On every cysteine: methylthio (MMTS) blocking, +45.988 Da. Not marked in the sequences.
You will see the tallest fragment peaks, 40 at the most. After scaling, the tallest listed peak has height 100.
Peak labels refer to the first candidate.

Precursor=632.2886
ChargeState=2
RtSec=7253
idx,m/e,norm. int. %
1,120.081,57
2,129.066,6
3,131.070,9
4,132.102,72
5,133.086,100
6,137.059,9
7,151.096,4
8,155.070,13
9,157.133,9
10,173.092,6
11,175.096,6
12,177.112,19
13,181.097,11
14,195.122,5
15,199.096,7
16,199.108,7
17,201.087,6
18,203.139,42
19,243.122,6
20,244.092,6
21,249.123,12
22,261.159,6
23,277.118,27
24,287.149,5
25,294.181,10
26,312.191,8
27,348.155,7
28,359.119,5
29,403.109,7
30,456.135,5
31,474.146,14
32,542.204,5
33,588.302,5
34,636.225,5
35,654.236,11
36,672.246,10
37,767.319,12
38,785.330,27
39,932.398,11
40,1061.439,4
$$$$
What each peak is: imm F at 120.081, b2 at 129.066, y1 at 132.102, internal EA-CO at 173.092, internal PT-H2O at 181.097, internal PT at 199.108, internal EA at 201.087, y2 at 203.139, b3 at 244.092, internal FE-CO at 249.123, internal LF at 261.159, internal FE at 277.118, internal PTL-H2O at 294.181, internal PTL at 312.191, internal FEA at 348.155, b4 at 359.119, internal GDDD at 403.109, b5-H2O at 456.135, b5 at 474.146, internal PTLFE at 588.302, b7-H2O at 654.236, b7 at 672.246, b8-H2O at 767.319, b8 at 785.330, b9 at 932.398, b10 at 1061.439
Rank 1: AGDDDPTLFEAL
Confidence: 99%
Modifications: none; Calculated monoisotopic mass: 1262.5667 Da; Precursor error: -3.2 ppm; Share of listed intensity explained: 67%; Cleavages seen: 9 of 11; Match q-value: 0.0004

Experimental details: Derived from Marchantia polymorpha. Protease: trypsin. The mass spectrometer used was Orbitrap Exploris 480, with HCD as the fragmentation method.